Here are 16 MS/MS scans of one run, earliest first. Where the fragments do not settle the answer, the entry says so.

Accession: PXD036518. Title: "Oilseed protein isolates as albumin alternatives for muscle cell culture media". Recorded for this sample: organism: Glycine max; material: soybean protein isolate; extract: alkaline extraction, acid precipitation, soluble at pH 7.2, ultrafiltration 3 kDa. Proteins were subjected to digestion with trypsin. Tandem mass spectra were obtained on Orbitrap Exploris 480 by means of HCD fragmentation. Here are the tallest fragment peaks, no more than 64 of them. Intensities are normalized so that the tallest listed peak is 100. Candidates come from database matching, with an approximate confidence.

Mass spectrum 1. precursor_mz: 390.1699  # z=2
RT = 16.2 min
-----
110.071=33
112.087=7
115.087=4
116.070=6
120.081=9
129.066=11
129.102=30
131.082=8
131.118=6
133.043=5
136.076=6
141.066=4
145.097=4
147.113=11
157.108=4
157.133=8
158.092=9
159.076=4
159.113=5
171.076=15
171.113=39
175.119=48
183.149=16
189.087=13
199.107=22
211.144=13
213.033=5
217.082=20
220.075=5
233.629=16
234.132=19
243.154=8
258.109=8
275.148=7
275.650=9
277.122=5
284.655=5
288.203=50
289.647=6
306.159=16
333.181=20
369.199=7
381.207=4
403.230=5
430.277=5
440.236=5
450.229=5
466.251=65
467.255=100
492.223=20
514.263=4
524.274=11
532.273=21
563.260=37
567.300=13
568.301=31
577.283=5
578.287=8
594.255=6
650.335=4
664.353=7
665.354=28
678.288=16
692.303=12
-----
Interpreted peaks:
175.119: y1
306.159: y2
492.223: y4
563.260: y5
678.288: y6
217.082: b2
157.108: y1-H2O
158.092: y1-NH3
189.087: a2
112.087: imm. R-NH3
Match: TDAGEMR [very high]
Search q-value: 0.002

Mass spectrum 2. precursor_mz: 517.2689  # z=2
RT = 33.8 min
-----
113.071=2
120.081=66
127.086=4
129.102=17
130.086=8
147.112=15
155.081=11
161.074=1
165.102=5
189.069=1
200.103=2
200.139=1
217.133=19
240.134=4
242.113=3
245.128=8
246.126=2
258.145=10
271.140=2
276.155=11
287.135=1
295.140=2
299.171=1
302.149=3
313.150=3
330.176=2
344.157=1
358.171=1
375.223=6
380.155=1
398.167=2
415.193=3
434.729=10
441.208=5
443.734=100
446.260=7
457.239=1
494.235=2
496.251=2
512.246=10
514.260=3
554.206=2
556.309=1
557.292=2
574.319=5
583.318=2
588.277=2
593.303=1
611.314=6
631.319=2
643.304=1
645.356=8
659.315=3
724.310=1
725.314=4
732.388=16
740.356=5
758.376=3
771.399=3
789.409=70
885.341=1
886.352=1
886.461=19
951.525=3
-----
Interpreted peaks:
147.112: y1
276.155: y2
375.223: y3
446.260: y4
574.319: y5
645.356: y6
732.388: y7
789.409: y8
886.461: y9
443.734: y9^2
245.128: b2
302.149: b3
588.277: b6
659.315: b7
758.376: b8
129.102: y1-H2O
130.086: y1-NH3
258.145: y2-H2O
556.309: y5-H2O
557.292: y5-NH3
771.399: y8-H2O
434.729: y9-H2O^2
217.133: a2
631.319: a7
127.086: int(PG-CO)
155.081: int(PG)
200.103: int(AQ)
242.113: int(PGS)
271.140: int(AQA)
287.135: int(SAQ)
299.171: int(QAV)
313.150: int(PGSA)
344.157: int(GSAQ)
358.171: int(SAQA)
441.208: int(PGSAQ)
512.246: int(PGSAQA)
120.081: imm. F
Match: FPGSAQAVEK [very high]
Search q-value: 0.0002

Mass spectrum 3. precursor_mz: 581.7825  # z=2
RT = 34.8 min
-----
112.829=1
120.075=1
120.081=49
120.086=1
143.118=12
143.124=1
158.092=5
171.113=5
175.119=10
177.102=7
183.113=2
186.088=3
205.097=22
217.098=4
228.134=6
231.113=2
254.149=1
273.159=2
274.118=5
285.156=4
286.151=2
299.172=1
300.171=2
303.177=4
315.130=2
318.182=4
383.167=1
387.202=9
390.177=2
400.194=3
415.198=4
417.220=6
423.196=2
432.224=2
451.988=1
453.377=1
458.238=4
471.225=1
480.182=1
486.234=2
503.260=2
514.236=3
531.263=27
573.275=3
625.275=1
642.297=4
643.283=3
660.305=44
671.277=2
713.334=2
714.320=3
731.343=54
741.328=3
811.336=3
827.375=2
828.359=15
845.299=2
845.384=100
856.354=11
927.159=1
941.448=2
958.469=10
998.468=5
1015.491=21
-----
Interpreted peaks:
175.119: y1
303.177: y2
417.220: y3
531.263: y4
660.305: y5
731.343: y6
845.384: y7
423.196: y7^2
958.469: y8
1015.491: y9
205.097: b2
318.182: b3
432.224: b4
503.260: b5
158.092: y1-NH3
286.151: y2-NH3
400.194: y3-NH3
514.236: y4-NH3
642.297: y5-H2O
643.283: y5-NH3
713.334: y6-H2O
714.320: y6-NH3
827.375: y7-H2O
828.359: y7-NH3
941.448: y8-NH3
471.225: y8-NH3^2
998.468: y9-NH3
300.171: b3-H2O
415.198: b4-NH3
486.234: b5-NH3
177.102: a2
573.275: precursor-NH3^2
143.118: int(GI-CO)
171.113: int(GI)
186.088: int(NA)
228.134: int(IN)
285.156: int(GIN)
299.172: int(INA)
315.130: int(NAE)
120.081: imm. F
Match: FGINAENNQR [very high]
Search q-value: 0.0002

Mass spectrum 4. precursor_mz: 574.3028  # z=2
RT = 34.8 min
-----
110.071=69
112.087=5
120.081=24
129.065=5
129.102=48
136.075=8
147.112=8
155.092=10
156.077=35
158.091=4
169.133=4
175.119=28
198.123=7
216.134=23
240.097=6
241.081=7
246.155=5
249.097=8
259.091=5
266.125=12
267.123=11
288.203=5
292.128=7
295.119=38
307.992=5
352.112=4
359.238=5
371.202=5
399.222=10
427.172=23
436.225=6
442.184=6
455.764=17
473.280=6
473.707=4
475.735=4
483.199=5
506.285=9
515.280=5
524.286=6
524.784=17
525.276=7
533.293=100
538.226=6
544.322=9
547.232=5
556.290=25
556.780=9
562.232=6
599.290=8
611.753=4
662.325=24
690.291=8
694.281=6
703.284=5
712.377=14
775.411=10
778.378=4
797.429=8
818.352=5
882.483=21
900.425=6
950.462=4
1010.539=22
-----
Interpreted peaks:
175.119: y1
599.290: y4
882.483: y6
1010.539: y7
266.125: b2
436.225: b3
712.377: b5
158.091: y1-NH3
249.097: b2-NH3
110.071: imm. H
112.087: imm. R-NH3
120.081: imm. F
136.075: imm. Y
Match: HQK[Acetyl]IYNFR [high]
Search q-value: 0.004; Source protein: Glycinin G1 (GY1, P04776)

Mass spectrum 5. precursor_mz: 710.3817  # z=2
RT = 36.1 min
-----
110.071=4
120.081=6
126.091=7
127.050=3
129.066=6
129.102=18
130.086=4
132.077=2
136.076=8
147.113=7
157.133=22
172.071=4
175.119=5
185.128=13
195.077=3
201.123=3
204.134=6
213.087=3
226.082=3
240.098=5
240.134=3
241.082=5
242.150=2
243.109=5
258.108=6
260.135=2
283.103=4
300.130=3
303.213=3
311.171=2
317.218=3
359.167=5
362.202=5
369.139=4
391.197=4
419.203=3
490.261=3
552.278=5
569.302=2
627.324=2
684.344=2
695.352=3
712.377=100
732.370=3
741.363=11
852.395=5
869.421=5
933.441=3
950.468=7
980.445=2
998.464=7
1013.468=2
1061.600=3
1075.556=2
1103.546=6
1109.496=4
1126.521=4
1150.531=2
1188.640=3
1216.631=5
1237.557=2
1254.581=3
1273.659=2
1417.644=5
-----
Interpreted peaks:
147.113: y1
204.134: y2
317.218: y3
1061.600: y9
359.167: b3
569.302: b5
732.370: b6
933.441: b8
1103.546: b9
552.278: b9^2
1216.631: b10
1273.659: b11
129.102: y1-H2O
130.086: y1-NH3
1075.556: a9
1188.640: a10
126.091: imm. K(ac)-NH3
136.076: imm. Y
Match: SRDPIYSNK[Acetyl]LGK [high]
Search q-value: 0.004

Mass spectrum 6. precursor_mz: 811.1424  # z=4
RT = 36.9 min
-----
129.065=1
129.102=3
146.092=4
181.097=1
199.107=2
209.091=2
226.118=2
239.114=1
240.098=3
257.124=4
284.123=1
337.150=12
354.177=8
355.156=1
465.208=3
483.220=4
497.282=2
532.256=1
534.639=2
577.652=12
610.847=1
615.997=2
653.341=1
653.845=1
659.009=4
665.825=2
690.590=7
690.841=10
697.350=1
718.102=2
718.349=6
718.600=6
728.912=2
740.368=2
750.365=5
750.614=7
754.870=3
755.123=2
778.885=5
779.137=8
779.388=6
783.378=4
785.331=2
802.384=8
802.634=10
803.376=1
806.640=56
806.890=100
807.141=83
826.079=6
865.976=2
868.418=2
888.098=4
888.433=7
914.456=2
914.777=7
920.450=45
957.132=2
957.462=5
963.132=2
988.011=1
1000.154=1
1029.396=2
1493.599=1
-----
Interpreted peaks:
497.282: y4
610.847: y10^2
534.639: y13^3
865.976: y14^2
577.652: y14^3
615.997: y15^3
988.011: y16^2
659.009: y16^3
697.350: y17^3
740.368: y18^3
783.378: y19^3
826.079: y20^3
888.098: y22^3
920.450: y23^3
963.132: y24^3
778.885: y26^4
483.220: b4
728.912: y12-NH3^2
209.091: b2-H2O
337.150: b3-H2O
465.208: b4-H2O
1493.599: b13-H2O
199.107: a2
806.640: precursor-H2O^4
806.890: precursor-NH3^4
226.118: int(PQ)
257.124: int(QQ)
284.123: int(PGE)
354.177: int(PQQ)
779.137: y26^4+i
779.388: y26^4+2i
807.141: precursor-NH3^4+i
888.433: y22^3+i
Match: EPQQPGEKEEDEDEQPRP[Oxidation]IPFPRPQPR [very low]; or EPQQPGEKEEDEDEQPRPIP[Oxidation]FPRPQPR [very low]; or EPQQPGEKEEDEDEQPRPIPFP[Oxidation]RPQPR [very low]

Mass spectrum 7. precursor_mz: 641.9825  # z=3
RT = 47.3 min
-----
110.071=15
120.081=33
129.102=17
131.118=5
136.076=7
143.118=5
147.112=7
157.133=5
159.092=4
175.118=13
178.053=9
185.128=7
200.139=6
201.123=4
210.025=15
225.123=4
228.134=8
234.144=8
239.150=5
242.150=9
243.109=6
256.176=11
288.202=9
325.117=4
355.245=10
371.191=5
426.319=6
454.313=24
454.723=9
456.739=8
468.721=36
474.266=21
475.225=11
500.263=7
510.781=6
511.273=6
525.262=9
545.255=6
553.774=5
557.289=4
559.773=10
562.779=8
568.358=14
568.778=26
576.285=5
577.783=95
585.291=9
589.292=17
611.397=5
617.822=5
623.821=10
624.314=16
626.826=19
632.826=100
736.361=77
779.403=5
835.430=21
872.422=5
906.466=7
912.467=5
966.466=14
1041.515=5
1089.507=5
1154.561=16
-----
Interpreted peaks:
175.118: y1
288.202: y2
474.266: y4
589.292: y5
736.361: y6
835.430: y7
906.466: y8
256.176: b2
355.245: b3
454.313: b4
568.358: b5
1089.507: b10
545.255: b10^2
239.150: b2-NH3
120.081: b2-NH3^2
426.319: a4
243.109: int(GNA)
Match: VRVVNC[Trioxidation]QGNAVFDGELR [high]
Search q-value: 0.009

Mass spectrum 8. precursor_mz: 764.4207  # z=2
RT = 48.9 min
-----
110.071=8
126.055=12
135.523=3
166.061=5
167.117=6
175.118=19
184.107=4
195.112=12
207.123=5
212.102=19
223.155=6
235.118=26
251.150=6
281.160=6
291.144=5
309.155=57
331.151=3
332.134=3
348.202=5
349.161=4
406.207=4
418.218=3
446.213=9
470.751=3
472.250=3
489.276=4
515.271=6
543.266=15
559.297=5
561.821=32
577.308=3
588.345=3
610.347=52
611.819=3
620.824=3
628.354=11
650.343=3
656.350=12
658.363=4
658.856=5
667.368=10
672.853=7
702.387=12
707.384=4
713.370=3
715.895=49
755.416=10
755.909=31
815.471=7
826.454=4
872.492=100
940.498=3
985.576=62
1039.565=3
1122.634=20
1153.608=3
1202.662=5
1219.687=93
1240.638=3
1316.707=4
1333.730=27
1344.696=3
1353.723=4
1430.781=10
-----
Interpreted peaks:
175.118: y1
489.276: y4
588.345: y5
702.387: y6
815.471: y7
872.492: y8
985.576: y9
1122.634: y10
561.821: y10^2
1219.687: y11
610.347: y11^2
1333.730: y12
667.368: y12^2
1430.781: y13
715.895: y13^2
195.112: b2
309.155: b3
406.207: b4
543.266: b5
656.350: b6
713.370: b7
826.454: b8
940.498: b9
470.751: b9^2
1039.565: b10
1153.608: b11
577.308: b11^2
1240.638: b12
620.824: b12^2
1353.723: b13
472.250: y4-NH3
1202.662: y11-NH3
1316.707: y12-NH3
658.363: y12-H2O^2
658.856: y12-NH3^2
707.384: y13-NH3^2
291.144: b3-H2O
611.819: b12-H2O^2
167.117: a2
281.160: a3
515.271: a5
628.354: a6
755.416: precursor-H2O^2
755.909: precursor-NH3^2
184.107: int(PN-CO)
207.123: int(PH-CO)
212.102: int(PN)
223.155: int(HI-CO)
235.118: int(PH)
251.150: int(HI)
348.202: int(PHI)
349.161: int(NPH)
446.213: int(PNPH)
559.297: int(PNPHI)
110.071: imm. H
Match: PPNPHIGINVNSIR [very high]
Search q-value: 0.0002; Source protein: Lectin (LE1, P05046)

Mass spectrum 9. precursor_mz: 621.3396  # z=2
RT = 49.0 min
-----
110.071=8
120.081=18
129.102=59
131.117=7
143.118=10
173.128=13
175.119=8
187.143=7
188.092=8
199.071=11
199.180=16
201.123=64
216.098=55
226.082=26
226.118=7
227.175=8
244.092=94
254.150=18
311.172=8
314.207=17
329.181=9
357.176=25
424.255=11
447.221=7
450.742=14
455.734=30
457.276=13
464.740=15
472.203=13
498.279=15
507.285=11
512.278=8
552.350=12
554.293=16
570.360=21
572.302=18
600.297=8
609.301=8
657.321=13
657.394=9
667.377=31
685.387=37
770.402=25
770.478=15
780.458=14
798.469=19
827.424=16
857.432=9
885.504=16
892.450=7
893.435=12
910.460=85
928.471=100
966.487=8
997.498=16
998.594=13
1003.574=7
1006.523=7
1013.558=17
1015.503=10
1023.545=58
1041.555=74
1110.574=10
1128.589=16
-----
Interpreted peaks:
175.119: y1
928.471: y8
464.740: y8^2
1041.555: y9
1128.589: y10
201.123: b2
314.207: b3
857.432: b8
910.460: y8-H2O
455.734: y8-H2O^2
1023.545: y9-H2O
512.278: y9-H2O^2
1110.574: y10-H2O
173.128: a2
Match: LSLAEEVDLPR [moderate]

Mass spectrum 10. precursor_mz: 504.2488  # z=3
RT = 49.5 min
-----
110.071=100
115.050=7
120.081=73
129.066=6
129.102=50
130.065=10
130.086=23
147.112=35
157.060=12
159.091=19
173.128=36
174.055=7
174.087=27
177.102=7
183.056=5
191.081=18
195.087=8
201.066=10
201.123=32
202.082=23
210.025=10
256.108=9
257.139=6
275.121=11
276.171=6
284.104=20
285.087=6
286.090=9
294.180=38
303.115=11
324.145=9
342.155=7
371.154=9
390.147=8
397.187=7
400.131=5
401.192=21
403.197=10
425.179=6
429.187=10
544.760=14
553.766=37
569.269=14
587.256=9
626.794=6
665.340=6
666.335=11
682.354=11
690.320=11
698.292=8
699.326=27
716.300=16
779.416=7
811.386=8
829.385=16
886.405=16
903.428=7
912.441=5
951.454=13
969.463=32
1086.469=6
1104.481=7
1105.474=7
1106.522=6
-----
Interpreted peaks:
147.112: y1
294.180: y2
569.269: y4
682.354: y5
912.441: y7
969.463: y8
1106.522: y9
553.766: y9^2
699.326: y12^2
201.123: b2
829.385: b8
129.102: y1-H2O
130.086: y1-NH3
276.171: y2-H2O
951.454: y8-H2O
544.760: y9-H2O^2
690.320: y12-H2O^2
173.128: a2
195.087: int(HG)
342.155: int(GFH)
425.179: int(HGTE)
429.187: int(SGFH)
110.071: imm. H
120.081: imm. F
159.091: imm. W
Match: LSGFHGTELGW[Dioxidation]FK [high]
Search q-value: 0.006; Source protein: Uncharacterized protein (LOC100798239, I1KYW3)

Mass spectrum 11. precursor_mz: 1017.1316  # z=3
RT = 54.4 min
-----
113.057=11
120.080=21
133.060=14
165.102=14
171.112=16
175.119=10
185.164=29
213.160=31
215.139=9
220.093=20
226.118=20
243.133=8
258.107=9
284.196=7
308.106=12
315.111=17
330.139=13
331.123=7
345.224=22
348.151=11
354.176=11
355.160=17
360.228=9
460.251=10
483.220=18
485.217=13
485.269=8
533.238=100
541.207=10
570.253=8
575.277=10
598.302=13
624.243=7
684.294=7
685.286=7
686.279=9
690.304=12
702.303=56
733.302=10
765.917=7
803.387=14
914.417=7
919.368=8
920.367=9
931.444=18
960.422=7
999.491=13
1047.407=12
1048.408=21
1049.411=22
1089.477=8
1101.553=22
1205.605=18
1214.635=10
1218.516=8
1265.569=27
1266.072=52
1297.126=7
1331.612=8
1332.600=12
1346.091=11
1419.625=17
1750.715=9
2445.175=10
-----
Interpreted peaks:
175.119: y1
345.224: y3
460.251: y4
575.277: y5
690.304: y6
803.387: y7
931.444: y8
1101.553: y10
1214.635: y11
1265.569: y22^2
213.160: b2
360.228: b3
914.417: y8-NH3
185.164: a2
284.196: int(IGI)
355.160: int(PQE)
120.080: imm. F
1266.072: y22^2+i
Match: LVFC[Carbamidomethyl]PQEAEDNKC[Carbamidomethyl]EDIGIQIDN[Deamidated]DGIR [low]

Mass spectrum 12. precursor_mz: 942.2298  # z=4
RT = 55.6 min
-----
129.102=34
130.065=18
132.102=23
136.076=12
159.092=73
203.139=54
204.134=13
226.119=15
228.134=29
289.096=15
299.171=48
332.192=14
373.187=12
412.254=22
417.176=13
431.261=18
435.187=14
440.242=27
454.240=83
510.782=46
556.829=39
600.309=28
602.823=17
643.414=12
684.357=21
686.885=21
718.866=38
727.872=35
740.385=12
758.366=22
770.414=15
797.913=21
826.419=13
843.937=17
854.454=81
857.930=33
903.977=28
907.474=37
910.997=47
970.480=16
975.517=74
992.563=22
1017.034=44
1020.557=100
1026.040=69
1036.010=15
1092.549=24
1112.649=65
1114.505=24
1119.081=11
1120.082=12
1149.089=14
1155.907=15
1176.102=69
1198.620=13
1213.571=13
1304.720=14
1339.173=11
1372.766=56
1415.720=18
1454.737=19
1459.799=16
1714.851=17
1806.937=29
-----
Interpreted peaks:
132.102: y1
203.139: y2
1415.720: y13
228.134: b2
299.171: b3
412.254: b4
797.913: b15^2
854.454: b16^2
910.997: b17^2
975.517: b18^2
1026.040: b19^2
684.357: b19^3
1119.081: b20^2
1176.102: b21^2
1017.034: b19-H2O^2
289.096: int(C[Carbamidomethyl]AG)
373.187: int(PFQ)
417.176: int(ETW)
454.240: int(PNNK)
159.092: imm. W
Match: LNALKPDNRIESEGGLIETWNPNNKPFQC[Carbamidomethyl]AGVAL [high]
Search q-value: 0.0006; Source protein: Glycinin G1 (GY1, P04776)

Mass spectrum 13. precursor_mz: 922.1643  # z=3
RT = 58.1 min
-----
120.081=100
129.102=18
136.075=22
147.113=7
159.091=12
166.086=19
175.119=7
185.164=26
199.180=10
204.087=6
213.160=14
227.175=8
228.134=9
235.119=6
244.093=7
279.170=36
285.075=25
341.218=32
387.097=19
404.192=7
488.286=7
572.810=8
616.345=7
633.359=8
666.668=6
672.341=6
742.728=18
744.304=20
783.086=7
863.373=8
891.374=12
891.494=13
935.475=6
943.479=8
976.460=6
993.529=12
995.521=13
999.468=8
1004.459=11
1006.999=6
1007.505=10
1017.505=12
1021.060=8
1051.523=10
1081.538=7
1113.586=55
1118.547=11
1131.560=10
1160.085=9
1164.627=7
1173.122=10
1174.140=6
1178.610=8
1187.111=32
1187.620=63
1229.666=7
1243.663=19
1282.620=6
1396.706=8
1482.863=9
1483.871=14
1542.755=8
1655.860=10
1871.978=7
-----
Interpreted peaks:
166.086: y1
279.170: y2
1282.620: y11
213.160: b2
341.218: b3
488.286: b4
616.345: b5
1482.863: b13
1113.586: b20^2
1187.111: b21^2
1243.663: b22^2
1178.610: b21-NH3^2
185.164: a2
199.180: int(IL-CO)
227.175: int(IL)
228.134: int(VQ)
235.119: int(PH)
404.192: int(QFQ)
120.081: imm. F
1187.620: b21^2+i
1483.871: b13+i
Match: IVQFQSKPNTILLPHHADADFLLF [high]
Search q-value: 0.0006

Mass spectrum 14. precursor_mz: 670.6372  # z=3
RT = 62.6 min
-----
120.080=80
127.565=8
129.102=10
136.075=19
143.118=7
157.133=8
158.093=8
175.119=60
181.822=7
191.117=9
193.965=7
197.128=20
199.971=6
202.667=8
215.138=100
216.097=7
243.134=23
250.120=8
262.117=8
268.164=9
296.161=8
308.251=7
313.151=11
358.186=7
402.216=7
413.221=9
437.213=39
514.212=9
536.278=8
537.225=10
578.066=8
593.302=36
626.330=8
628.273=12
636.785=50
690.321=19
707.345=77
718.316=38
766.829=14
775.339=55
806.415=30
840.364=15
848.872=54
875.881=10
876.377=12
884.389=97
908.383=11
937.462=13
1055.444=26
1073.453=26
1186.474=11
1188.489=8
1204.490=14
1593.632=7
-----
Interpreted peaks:
175.119: y1
437.213: y3
536.278: y4
593.302: y5
707.345: y6
806.415: y7
937.462: y8
636.785: y11^2
718.316: y12^2
775.339: y13^2
848.872: y14^2
884.389: y15^2
243.134: b2
1073.453: b9
1204.490: b10
158.093: y1-NH3
690.321: y6-NH3
628.273: y11-NH3^2
766.829: y13-NH3^2
840.364: y14-NH3^2
875.881: y15-NH3^2
296.161: b3-H2O
1055.444: b9-H2O
1186.474: b10-H2O
215.138: a2
262.117: int(FN)
120.080: imm. F
136.075: imm. Y
876.377: y15-NH3^2+i
Match: ELAFNYPSEMVNGVFDR with a sodium ion in place of a proton (+21.982 Da); the site is not settled [high]
Source protein: Cupin type-1 domain-containing protein (LOC100787186, I1L860)

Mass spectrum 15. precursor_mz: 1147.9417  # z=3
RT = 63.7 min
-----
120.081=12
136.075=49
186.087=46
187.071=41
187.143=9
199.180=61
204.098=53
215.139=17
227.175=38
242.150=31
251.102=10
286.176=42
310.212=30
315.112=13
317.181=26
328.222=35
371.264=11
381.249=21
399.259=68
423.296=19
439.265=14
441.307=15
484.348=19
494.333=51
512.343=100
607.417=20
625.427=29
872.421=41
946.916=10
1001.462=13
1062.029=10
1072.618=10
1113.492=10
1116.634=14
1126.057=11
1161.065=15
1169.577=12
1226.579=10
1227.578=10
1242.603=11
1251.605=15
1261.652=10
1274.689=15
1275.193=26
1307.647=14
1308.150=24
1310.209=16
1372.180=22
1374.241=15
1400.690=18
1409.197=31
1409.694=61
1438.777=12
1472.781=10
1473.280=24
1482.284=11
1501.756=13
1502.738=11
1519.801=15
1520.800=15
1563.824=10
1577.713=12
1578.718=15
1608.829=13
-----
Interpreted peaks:
204.098: y2
317.181: y3
1409.197: y25^2
227.175: b2
328.222: b3
441.307: b4
512.343: b5
625.427: b6
1072.618: b19^2
1274.689: b23^2
1310.209: b24^2
1374.241: b25^2
186.087: y2-H2O
187.071: y2-NH3
1400.690: y25-NH3^2
310.212: b3-H2O
423.296: b4-H2O
494.333: b5-H2O
607.417: b6-H2O
1472.781: b27-H2O^2
1473.280: b27-NH3^2
199.180: a2
484.348: a5
187.143: int(IT-CO)
215.139: int(IT)
242.150: int(LQ)
251.102: int(SY)
286.176: int(TLA)
381.249: int(AIPV)
399.259: int(ITLA)
439.265: int(PVNK)
120.081: imm. F
136.075: imm. Y
1275.193: b23^2+i
1409.694: y25^2+i
Match: LITLAIPVNKPGRFESFFLSSTEAQQSYLQG [high]
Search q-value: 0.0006

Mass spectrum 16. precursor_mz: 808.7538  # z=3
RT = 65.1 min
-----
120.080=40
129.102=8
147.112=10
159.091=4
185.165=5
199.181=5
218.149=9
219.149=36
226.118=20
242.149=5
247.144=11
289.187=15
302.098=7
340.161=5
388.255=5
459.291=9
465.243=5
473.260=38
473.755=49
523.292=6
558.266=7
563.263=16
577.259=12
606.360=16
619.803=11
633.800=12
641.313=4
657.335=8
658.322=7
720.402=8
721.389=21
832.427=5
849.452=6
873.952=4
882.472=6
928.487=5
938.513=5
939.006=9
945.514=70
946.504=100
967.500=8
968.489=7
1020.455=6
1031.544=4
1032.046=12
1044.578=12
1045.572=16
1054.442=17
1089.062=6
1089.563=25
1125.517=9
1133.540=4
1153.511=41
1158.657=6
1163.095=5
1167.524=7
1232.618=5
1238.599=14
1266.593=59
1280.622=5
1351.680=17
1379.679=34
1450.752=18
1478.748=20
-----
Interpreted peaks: none
Match: not identified